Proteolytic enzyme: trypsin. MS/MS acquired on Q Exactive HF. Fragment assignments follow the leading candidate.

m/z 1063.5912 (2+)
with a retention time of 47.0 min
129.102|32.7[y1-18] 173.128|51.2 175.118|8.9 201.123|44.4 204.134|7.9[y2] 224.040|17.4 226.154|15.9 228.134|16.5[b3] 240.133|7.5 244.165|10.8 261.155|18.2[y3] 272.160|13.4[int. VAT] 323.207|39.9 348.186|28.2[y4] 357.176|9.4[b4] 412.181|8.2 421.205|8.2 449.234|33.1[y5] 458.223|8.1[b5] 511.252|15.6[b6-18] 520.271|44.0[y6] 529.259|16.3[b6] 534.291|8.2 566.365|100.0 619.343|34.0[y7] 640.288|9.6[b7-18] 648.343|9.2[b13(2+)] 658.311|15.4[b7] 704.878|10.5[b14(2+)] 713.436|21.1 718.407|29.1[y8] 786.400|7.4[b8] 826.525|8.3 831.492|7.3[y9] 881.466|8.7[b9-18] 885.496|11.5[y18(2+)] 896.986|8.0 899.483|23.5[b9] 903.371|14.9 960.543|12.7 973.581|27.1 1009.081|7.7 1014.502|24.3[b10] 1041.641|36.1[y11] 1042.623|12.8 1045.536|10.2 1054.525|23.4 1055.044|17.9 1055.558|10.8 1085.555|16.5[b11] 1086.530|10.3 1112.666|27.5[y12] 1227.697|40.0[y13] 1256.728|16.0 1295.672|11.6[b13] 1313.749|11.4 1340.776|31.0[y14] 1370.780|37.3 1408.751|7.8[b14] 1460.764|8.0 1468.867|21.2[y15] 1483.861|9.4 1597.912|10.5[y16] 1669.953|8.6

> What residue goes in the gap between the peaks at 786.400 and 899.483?
A gap of 113.083 fits leucine or isoleucine (L/I), residue mass 113.084.

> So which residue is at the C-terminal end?
K, that is, lysine.

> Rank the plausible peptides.
GAVETAEKLDAPLIVVATSGGK
Confidence in the match: almost certain
Competing matches: none in contention

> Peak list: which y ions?
y2, y3, y4, y5, y6, y7, y8, y9, y11, y12, y13, y14, y15, y16 and y18.

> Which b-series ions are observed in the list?
b3, b4, b5, b6, b7, b8, b9, b10, b11, b13 and b14.

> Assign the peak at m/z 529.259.
m/z: 529.259 | Ion: b6 | Description: the first 6 residues (GAVETA), charge 1+

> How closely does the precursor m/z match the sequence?
Against the calculated m/z of 1063.5888, the error is +2.3 ppm.